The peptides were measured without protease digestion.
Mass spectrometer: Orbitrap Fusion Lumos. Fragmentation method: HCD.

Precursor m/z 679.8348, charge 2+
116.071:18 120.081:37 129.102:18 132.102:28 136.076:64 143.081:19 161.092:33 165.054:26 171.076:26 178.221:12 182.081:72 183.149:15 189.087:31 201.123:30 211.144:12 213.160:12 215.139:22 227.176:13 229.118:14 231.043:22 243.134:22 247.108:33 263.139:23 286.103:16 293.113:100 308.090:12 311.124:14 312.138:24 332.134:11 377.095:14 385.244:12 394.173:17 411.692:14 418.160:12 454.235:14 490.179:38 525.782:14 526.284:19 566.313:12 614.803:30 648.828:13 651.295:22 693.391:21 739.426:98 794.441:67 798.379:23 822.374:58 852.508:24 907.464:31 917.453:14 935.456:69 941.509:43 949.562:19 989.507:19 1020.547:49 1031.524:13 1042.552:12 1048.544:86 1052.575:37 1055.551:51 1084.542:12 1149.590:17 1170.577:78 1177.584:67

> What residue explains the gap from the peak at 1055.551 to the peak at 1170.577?
They sit 115.026 apart, and that matches aspartate (D) (residue mass 115.027).

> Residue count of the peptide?
It contains 11 residues.

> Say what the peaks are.
- 182.081: y1 +Y
- 311.124: y2 +E
- 693.391: y5 +RIL
- 794.441: y6 +T
- 941.509: y7 +F
- 1055.551: y8 +N
- 1170.577: y9 +D
- 189.087: b2 +ST
- 418.160: b4 +DN
- 822.374: b7 +FTR
- 411.692: b7^2+
- 935.456: b8 +I
- 1048.544: b9 +L
- 1177.584: b10 +E
- 293.113: y2-H2O
- 171.076: b2-H2O
- 286.103: b3-H2O
- 917.453: b8-H2O
- 1031.524: b9-NH3
- 161.092: a2
- 907.464: a8
- 1020.547: a9
- 1149.590: a10
- 215.139: int LE-CO
- 227.176: int IL
- 243.134: int LE
- 120.081: imm(F)
- 136.076: imm(Y)

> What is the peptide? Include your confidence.
STDNFTRILEY
Est. probability: 0.99

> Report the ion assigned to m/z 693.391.
m/z 693.391 is labelled y5, which refers to the last 5 residues (RILEY), charge 1+.

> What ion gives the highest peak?
The ion y2-H2O gives the peak at m/z 293.113; it corresponds to the last 2 residues (EY), charge 1+ after loss of water.

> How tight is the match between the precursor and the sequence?
The theoretical value, m/z 679.8330, yields a relative error of +2.7 ppm.

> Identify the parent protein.
Integrin alpha-5 (ITGA5, P08648), residues 179 to 189.